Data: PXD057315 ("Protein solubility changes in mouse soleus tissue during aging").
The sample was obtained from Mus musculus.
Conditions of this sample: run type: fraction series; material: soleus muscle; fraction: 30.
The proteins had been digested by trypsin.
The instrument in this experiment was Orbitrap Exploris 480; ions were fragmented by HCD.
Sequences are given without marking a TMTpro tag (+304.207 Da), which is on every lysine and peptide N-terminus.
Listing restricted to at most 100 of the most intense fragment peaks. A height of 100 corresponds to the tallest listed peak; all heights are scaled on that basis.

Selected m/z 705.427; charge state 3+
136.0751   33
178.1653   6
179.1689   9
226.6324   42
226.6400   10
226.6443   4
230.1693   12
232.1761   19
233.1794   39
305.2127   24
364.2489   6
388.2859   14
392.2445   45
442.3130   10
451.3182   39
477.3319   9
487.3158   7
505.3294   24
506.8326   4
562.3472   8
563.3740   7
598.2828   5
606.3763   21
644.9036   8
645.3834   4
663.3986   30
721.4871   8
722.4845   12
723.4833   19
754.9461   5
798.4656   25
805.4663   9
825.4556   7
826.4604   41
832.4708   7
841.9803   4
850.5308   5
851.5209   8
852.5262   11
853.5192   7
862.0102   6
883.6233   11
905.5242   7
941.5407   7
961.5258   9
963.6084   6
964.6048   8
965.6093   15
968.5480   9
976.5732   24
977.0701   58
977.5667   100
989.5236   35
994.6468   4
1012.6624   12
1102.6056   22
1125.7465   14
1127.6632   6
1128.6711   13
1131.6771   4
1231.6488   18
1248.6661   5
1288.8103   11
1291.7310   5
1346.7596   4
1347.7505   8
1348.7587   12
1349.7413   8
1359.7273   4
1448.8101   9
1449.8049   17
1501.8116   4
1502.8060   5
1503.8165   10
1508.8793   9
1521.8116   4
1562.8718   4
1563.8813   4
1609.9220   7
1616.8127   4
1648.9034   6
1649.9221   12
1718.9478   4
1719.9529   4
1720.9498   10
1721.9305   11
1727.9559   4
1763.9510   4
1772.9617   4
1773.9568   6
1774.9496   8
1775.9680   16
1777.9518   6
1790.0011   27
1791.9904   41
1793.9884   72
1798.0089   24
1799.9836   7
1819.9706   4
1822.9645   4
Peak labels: 136.08 = imm. Y, 305.21 = tag ion, 364.25 = a1, 392.24 = b1, 442.31 = y2++, 451.32 = y1, 477.33 = a2, 487.32 = b2-H2O, 505.33 = b2, 506.83 = y3++, 563.37 = y4++, 606.38 = b3, 644.90 = y5++, 645.38 = b4-H2O, 663.40 = b4, 754.95 = y7++, 798.47 = a5, 805.47 = y8++, 826.46 = b5, 832.47 = b9++, 862.01 = y9++, 883.62 = y2, 961.53 = a6, 989.52 = b6, 994.65 = y3-H2O, 1012.66 = y3, 1102.61 = b7, 1125.75 = y4, 1231.65 = b8, 1288.81 = y5, 1508.88 = y7, 1609.92 = y8
Top hit: SITGYYLEKK
Est. probability: 99%
PTMs: only the fixed ones
Calculated monoisotopic mass: 2113.2605 Da
Explained intensity: 37%
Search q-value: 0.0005
Source protein: Titin (Ttn, A2ASS6)
Taxon: Mus musculus